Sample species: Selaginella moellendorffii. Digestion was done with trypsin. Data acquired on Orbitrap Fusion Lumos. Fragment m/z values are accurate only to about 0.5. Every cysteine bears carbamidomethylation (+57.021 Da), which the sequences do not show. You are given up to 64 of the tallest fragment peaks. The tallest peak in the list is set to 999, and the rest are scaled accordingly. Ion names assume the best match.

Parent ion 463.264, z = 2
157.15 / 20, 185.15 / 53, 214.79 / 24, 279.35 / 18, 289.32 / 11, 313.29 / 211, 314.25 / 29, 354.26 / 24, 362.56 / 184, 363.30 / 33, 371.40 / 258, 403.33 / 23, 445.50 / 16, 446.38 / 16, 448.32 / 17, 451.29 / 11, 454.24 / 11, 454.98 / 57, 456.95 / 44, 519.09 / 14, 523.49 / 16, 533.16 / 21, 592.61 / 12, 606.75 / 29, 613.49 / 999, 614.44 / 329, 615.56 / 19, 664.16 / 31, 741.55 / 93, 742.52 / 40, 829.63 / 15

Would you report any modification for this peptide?
No reportable modification.

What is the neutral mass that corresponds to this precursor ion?
The calculation (m/z − 1.00728) × 2 returns 924.513 Da.

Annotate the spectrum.
289.32 = y2, 403.33 = y3, 613.49 = y5, 741.55 = y6, 371.40 = y6++, 185.15 = b2, 313.29 = b3, 523.49 = b5, 614.44 = y5 isotope, 742.52 = y6 isotope

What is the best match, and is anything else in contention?
ALQPLNNR (confidence 98%)

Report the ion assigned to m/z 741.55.
For m/z 741.55, the assignment is y6: the last 6 residues (QPLNNR), charge 1+.

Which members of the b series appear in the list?
b2, b3 and b5.

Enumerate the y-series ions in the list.
y2, y3, y5 and y6.